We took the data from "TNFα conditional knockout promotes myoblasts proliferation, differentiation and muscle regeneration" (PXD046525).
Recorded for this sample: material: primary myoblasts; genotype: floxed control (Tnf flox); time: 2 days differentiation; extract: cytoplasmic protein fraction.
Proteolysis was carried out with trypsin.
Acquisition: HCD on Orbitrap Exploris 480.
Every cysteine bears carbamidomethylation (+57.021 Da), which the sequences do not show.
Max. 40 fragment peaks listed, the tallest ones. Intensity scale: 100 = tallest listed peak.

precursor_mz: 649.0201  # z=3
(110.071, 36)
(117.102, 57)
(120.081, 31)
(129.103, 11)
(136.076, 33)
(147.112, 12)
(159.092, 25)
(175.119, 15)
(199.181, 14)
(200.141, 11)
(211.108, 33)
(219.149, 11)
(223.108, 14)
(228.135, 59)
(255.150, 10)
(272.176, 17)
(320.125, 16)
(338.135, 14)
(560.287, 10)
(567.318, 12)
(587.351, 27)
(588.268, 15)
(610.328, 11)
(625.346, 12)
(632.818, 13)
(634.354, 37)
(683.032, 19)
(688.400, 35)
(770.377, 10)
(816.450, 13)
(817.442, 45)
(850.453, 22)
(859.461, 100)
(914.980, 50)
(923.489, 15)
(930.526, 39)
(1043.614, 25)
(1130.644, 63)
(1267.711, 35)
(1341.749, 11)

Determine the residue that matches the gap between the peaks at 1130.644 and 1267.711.
The observed gap, 137.067, agrees with the residue mass of histidine (H), 137.059.

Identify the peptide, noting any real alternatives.
VQSSYLHSLLETGELLR - high, 99%

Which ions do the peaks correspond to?
110.07 → H immonium
136.08 → Y immonium
175.12 → y1
200.14 → a2
211.11 → b2-NH3
228.14 → b2
320.13 → int SSY-H2O
338.14 → int SSY
587.35 → y5
625.35 → y11-H2O++
634.35 → y11++
688.40 → y6
817.44 → y7
850.45 → y15-H2O++
859.46 → y15++
914.98 → y16-NH3++
923.49 → y16++
930.53 → y8
1043.61 → y9
1130.64 → y10
1267.71 → y11

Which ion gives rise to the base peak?
mz=859.461; ion=y15++; description=the last 15 residues (SSYLHSLLETGELLR), charge 2+

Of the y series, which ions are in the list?
y1, y5, y6, y7, y8, y9, y10, y11, y15 and y16.

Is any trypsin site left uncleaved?
None were missed.